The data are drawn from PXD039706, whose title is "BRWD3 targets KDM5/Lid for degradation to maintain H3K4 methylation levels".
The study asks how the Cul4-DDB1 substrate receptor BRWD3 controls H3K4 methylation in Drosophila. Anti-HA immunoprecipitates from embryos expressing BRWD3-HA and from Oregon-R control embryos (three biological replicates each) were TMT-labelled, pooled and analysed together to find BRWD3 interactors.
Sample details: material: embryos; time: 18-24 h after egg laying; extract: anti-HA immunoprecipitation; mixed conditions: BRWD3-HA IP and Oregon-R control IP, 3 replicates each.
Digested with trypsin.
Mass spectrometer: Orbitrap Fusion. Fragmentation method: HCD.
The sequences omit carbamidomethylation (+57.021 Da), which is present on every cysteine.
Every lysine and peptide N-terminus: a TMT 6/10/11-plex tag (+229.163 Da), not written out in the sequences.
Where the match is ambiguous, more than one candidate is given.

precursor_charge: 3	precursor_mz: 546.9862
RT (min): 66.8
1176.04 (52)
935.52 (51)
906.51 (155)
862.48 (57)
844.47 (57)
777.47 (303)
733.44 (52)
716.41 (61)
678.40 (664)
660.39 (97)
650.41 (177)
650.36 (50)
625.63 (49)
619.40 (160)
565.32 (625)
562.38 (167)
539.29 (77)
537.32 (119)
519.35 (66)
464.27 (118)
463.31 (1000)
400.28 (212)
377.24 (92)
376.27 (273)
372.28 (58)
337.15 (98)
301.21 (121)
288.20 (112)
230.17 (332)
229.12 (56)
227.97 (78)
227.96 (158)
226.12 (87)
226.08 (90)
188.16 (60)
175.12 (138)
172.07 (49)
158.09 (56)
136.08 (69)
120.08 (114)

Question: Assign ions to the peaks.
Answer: 120.08 imm(F); 172.07 int. NG; 229.12 int. VE; 230.17 whole tag; 376.27 y1; 377.24 b1; 463.31 y2; 464.27 b2; 537.32 a3; 562.38 y3; 565.32 b3; 619.40 y4; 650.41 a4; 660.39 b4-H2O; 678.40 b4; 716.41 y5-NH3; 733.44 y5; 777.47 b5; 844.47 y6-H2O; 862.48 y6; 906.51 b6

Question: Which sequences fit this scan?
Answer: FSTIVENGVSK (99%)

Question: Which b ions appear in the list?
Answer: b1, b2, b3, b4, b5 and b6.